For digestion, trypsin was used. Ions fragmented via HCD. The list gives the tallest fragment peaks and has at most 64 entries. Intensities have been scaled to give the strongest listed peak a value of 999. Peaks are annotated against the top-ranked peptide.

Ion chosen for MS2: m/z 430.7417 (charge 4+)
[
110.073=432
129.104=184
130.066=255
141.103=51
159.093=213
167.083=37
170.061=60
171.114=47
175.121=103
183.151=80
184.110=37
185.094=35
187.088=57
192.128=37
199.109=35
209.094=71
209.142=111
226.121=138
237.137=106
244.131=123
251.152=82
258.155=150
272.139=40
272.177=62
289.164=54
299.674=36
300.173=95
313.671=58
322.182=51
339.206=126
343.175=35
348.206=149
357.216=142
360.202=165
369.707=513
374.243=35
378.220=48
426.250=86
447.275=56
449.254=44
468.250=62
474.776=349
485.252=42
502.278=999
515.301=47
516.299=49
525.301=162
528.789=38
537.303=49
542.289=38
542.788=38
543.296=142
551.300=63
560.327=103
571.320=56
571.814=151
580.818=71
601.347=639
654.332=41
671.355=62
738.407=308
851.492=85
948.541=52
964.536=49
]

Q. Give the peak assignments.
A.
- y1, 175.121
- y2, 289.164
- y3, 360.202
- y5, 502.278
- y6, 601.347
- y7, 738.407
- y7 2+, 369.707
- y8, 851.492
- y8 2+, 426.250
- y9, 948.541
- y9 2+, 474.776
- y10 2+, 525.301
- b2, 244.131
- b3, 357.216
- b4, 543.296
- b5, 671.355
- y2-NH3, 272.139
- y3-NH3, 343.175
- y5-NH3, 485.252
- y10-H2O 2+, 516.299
- y11-NH3 2+, 580.818
- b2-H2O, 226.121
- b3-H2O, 339.206
- b5-NH3, 654.332
- b8-H2O, 964.536
- b9-H2O 2+, 551.300
- a4, 515.301
- internal VA, 171.114
- internal TP, 199.109
- internal HV-CO, 209.142
- internal HV, 237.137
- internal LH, 251.152
- internal LW-CO, 272.177
- internal LW, 300.173
- internal PLH, 348.206
- internal PLHV, 447.275
- internal TPLH, 449.254
- imm H, 110.073
- imm W, 159.093

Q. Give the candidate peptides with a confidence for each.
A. DKLWQTPLHVAAANR (0.99)

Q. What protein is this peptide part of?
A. Serine/threonine-protein phosphatase 6 regulatory ankyrin repeat subunit C (ANKRD52, Q8NB46), residues 104 to 118.

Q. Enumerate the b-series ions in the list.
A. b2, b3, b4 and b5.

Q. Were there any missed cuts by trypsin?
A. 1, on the C-terminal side of K2.

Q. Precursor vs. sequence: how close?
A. theoretical_mz=430.7377; error=+9.3 ppm.